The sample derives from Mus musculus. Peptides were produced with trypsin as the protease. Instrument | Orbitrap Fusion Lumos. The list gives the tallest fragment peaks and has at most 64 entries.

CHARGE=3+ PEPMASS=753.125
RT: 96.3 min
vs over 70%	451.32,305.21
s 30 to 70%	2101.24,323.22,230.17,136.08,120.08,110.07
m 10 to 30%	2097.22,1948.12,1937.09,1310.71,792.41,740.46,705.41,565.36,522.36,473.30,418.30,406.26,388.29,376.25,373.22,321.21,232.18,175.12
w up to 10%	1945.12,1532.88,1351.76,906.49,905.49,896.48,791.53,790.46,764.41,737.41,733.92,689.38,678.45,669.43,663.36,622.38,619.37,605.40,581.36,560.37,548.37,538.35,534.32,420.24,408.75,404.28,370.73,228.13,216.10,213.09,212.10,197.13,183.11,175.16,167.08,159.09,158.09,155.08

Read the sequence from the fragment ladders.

The precursor ion (m/z 753.125, charge 3+) has a neutral mass of 2256.353 Da.

y-ion series, C-terminus onward, starting at 19.018 (water plus a proton):
y1 451.32: +432.30 = K(+304.21)
y2 565.36: +114.04 = N
y3 678.45: +113.09 = L/I
y4 791.53: +113.08 = L/I
How far from the last y ion to MH+? 1465.83 = an unassigned stretch

b series from the N-terminal end, starting value H+ (1.007):
b1 406.26: +405.25 = T with the terminal +304.21
b2 534.32: +128.06 = Q
b3 663.36: +129.04 = E
b4 792.41: +129.05 = E
b5 905.49: +113.08 = L/I

b 905.49 plus y 791.53 differs from the neutral mass plus two protons by 561.35 = possibly E + K(+304.21)

Reading, N- to C-terminus: (tmtpro)-TQEEL[561.35]LLNK(tmtpro) (unresolved stretches are given as masses). L is written for L/I.

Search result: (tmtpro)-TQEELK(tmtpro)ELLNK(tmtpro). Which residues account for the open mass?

Gap 561.35 -> K(tmtpro)E (561.345)
Total: 2256.351 Da calculated, 2256.353 Da from the precursor.

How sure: very high, 99%
Assigned peaks: 305.21 is intact tag, 406.26 is b1, 451.32 is y1, 534.32 is b2, 565.36 is y2, 663.36 is b3, 678.45 is y3, 733.92 is b7++, 764.41 is a4, 790.46 is b8++, 791.53 is y4, 792.41 is b4, 905.49 is b5